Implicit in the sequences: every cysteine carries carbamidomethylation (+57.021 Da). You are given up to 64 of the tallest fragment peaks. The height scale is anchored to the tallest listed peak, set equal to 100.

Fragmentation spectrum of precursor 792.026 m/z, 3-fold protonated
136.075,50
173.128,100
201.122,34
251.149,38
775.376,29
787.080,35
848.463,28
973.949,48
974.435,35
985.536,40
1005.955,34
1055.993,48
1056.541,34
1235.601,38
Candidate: TVYGGGCSEM(+15.99)LM(+15.99)AHAVTMLASR [low, 60%]
Ions assigned: 136.075 (immonium Y) | 173.128 (a2) | 201.122 (b2) | 848.463 (y8) | 973.949 (y19-64^2) | 985.536 (y9) | 1005.955 (y19^2) | 1056.541 (y10)

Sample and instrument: Taxon: Rattus norvegicus. Digest: trypsin. Setup: Orbitrap Exploris 480, HCD.